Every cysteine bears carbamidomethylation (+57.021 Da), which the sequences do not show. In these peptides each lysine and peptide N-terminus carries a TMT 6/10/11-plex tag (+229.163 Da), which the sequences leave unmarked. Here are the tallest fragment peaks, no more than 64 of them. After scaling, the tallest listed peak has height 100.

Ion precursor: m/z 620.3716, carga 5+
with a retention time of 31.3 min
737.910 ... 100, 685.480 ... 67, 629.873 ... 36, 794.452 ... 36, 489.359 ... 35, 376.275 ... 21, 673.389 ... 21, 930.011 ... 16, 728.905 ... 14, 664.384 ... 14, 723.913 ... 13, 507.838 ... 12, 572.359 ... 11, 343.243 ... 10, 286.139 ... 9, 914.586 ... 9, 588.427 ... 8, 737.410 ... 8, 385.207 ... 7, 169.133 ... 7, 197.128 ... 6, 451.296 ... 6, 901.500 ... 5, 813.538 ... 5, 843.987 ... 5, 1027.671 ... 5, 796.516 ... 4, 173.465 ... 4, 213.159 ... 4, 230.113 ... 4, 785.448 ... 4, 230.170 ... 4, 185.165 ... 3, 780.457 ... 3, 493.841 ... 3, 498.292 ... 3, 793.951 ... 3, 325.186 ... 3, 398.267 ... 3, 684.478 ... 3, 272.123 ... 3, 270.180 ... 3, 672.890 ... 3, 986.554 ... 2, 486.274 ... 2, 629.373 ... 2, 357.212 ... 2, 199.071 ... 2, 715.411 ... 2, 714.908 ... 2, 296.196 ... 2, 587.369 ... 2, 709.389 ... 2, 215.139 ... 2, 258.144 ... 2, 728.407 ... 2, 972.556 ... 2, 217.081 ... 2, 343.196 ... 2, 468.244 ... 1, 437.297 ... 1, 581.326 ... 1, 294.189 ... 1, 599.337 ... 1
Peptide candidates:
1. KVGGTIEDSELVDGLVLTQPVIK: 99%
Modifications: only the fixed ones
Chemical formula: C131[13C]12H244N29[15N]3O42
Mass error: -1.2 ppm
Explained intensity: 87%
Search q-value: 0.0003
Order not shown by the fragments: K1-T5
Ions assigned: 169.133 int PV-CO, 185.165 int LV-CO, 197.128 int PV, 199.071 int SE-H2O, 213.159 int LV, 215.139 int TI, 217.081 int SE, 230.113 int TQ, 230.170 tag ion, 270.180 int GLV, 272.123 int VDG, 286.139 int DGL, 325.186 int QPV, 343.196 int LTQ, 343.243 y4 2+, 376.275 y1, 385.207 int LVDG, 451.296 b5 2+, 489.359 y2, 507.838 b6 2+, 572.359 b7 2+, 588.427 y3, 629.873 b8 2+, 664.384 b9-H2O 2+, 673.389 b9 2+, 685.480 y4, 728.905 b10-H2O 2+, 737.910 b10 2+, 785.448 b11-H2O 2+, 794.452 b11 2+, 796.516 y5-NH3, 813.538 y5, 843.987 b12 2+, 901.500 b13 2+, 914.586 y6, 930.011 b14 2+, 986.554 b15 2+, 1027.671 y7

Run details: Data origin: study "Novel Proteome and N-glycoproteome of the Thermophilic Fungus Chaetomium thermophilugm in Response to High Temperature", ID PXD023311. Source organism: Thermochaetoides thermophila. The sample: strain: CGMCC 3.17990; material: mycelium; medium: CCM medium; time: 3 days growth; temperature: 30, 50 and 55 °C mixed in one TMT set; fraction: 4. The protein sample was treated with trypsin for digestion. Acquisition details: instrument Q Exactive Plus, fragmentation HCD.